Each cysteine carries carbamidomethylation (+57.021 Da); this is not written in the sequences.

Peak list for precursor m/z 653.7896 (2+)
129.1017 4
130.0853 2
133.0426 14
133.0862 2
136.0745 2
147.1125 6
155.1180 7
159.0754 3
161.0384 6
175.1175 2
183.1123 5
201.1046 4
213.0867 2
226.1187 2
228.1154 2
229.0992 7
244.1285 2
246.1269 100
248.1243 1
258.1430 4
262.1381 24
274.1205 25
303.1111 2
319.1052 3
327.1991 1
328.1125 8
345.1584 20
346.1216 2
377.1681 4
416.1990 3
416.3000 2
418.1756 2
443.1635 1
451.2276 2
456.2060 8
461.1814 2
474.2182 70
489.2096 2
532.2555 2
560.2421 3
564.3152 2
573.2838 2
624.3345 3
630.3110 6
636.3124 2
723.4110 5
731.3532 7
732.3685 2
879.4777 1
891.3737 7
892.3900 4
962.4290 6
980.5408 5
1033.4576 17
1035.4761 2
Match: CIAACTGVPDDK (0.99)
Mods: only the fixed ones | Precursor error: -3.6 ppm | Matched intensity: 81% | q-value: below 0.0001 | Organism: Saccharomyces cerevisiae | Neutral mass: 1305.565 Da | Stretches of unproven order: C1-I2
What each peak is: 147.1125 [y1], 262.1381 [y2], 377.1681 [y3], 474.2182 [y4], 573.2838 [y5], 630.3110 [y6], 731.3532 [y7], 891.3737 [y8], 962.4290 [y9], 1033.4576 [y10], 274.1205 [b2], 345.1584 [b3], 416.1990 [b4], 129.1017 [y1-H2O], 130.0853 [y1-NH3], 244.1285 [y2-H2O], 456.2060 [y4-H2O], 133.0426 [a1], 246.1269 [a2], 159.0754 [internal TG], 213.0867 [internal PD], 258.1430 [internal TGV], 303.1111 [internal AAC], 319.1052 [internal CTG], 328.1125 [internal PDD], 418.1756 [internal CTGV]

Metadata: Sample organism: Saccharomyces cerevisiae. Benchmark study testing how statistical analysis affects the detection of differentially abundant proteins in label-free LC-MS/MS. Four samples with a constant yeast tryptic digest background were spiked with six proteins at different known amounts, and each sample was analysed in three acquisitions. This project holds the OpenMS analysis exported to mzTab. Sample details: strain: S288c (ATCC 204508); material: tryptic digest of whole cells with spiked-in protein digests; spike-in mixture: sample 1. For digestion, trypsin was used. Run on Q Exactive, fragmented with HCD.